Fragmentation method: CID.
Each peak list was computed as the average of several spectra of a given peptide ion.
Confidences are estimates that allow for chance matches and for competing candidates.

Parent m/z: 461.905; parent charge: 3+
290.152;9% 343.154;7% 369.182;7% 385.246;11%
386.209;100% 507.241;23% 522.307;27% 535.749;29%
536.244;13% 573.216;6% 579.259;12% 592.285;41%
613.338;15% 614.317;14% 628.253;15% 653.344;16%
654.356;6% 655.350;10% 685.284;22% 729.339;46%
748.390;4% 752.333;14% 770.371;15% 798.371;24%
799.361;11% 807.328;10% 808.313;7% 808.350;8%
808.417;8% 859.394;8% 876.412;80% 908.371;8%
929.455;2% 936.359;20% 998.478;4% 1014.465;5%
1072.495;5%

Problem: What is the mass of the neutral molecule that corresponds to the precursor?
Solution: It is 1382.693 Da, since (m/z − 1.00728) × 3 gives that value.

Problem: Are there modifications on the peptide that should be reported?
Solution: No.

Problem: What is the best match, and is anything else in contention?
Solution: {"SLIGHFDLDPNR": 0.99}

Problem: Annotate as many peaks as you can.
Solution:
mz,ion
386.209,y3+
614.317,y5+
729.339,y6+
876.412,y7+
507.241,y8++
535.749,y9++
592.285,y10++
655.350,b6+
770.371,b7+
998.478,b9+
369.182,y3-NH3+
859.394,y7-NH3+
536.244,y9++ M+1